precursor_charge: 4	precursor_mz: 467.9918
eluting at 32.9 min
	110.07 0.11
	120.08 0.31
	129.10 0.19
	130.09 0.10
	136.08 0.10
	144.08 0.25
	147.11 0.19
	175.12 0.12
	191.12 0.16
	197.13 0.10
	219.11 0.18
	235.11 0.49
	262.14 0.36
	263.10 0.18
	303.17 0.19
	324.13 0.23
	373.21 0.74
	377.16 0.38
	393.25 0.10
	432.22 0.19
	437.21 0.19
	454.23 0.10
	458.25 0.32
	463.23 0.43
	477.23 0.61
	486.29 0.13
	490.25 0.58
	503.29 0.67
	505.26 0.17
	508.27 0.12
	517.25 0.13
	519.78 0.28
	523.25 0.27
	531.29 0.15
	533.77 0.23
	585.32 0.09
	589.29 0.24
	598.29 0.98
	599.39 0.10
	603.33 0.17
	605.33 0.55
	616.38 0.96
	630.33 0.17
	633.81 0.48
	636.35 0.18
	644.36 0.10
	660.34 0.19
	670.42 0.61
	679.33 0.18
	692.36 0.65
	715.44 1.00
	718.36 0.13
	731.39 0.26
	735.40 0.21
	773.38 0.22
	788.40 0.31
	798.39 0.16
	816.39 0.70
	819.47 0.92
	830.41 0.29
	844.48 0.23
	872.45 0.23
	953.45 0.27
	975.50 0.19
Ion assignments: 147.11 = y1 +K, 262.14 = y2 +D, 377.16 = y3 +D, 490.25 = y4 +L, 603.33 = y5 +L, 324.13 = b3 +ADH, 437.21 = b4 +L, 219.11 = b4++, 679.33 = b6 +LE, 816.39 = b7 +H, 953.45 = b8 +H, 477.23 = b8++, 533.77 = b9++ +L, 598.29 = b10++ +E, 633.81 = b11++ +A, 129.10 = y1-H2O, 130.09 = y1-NH3, 585.32 = y5-H2O, 798.39 = b7-H2O, 589.29 = b10-H2O++, 788.40 = a7, 517.25 = LEHH internal, 110.07 = immonium H
Potential peptides:
#1 ADHLLEHHLEALLDDK, probability 0.99
Modifications: none; Calculated monoisotopic mass: 1867.9428 Da; Mass error: -2.5 ppm; Share of listed intensity explained: 36%; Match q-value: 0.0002; From protein: glycine--tRNA ligase (PPAR00522_LOCUS5943, A0A7S0YAM2); Protein positions: 170-185

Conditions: This one is from Polytomella sp. SAG 198.80. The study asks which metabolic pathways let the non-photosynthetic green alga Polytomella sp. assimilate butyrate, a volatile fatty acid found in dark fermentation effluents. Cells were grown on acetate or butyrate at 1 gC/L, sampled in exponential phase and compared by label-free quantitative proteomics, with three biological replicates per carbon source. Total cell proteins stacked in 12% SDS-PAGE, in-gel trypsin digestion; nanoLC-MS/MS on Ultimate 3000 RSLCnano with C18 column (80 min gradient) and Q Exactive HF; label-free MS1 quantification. Sample details: strain: SAG 198.80; material: cells; medium: HBP medium with butyrate (1 gC/L); time: exponential growth phase. The sample was digested using trypsin. Instrument used: Q Exactive HF.